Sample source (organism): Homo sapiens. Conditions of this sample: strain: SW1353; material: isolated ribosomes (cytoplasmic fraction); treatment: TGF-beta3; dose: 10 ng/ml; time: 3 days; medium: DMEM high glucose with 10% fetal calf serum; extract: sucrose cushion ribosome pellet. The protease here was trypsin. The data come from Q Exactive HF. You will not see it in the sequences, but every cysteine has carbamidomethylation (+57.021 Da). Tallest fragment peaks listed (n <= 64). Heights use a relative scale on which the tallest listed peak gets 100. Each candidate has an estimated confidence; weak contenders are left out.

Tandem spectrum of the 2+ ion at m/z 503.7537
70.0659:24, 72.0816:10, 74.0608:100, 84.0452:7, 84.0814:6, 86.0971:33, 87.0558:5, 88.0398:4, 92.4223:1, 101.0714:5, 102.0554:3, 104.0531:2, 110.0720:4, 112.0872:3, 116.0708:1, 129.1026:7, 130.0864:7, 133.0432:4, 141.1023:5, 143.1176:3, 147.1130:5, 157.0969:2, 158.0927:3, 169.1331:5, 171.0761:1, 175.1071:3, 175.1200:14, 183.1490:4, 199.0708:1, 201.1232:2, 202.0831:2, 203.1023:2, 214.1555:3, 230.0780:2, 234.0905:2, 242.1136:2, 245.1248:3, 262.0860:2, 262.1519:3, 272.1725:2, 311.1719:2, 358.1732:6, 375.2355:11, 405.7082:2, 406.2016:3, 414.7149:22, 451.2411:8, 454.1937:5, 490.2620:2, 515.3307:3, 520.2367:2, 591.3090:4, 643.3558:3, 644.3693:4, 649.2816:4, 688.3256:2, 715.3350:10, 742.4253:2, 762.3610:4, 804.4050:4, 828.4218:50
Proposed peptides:
- TTCEQIVR	uncertain
Measured neutral mass: 1005.493 Da
What each peak is: 72.08 V immonium, 74.06 a(1), 84.05 E-H2O immonium, 86.10 L/I immonium, 101.07 Q immonium, 102.06 E immonium, 112.09 R-NH3 immonium, 133.04 C(cam) immonium, 158.09 y(1)-NH3, 175.11 a(2), 175.12 y(1), 203.10 b(2), 515.33 y(4), 644.37 y(5), 804.41 y(6)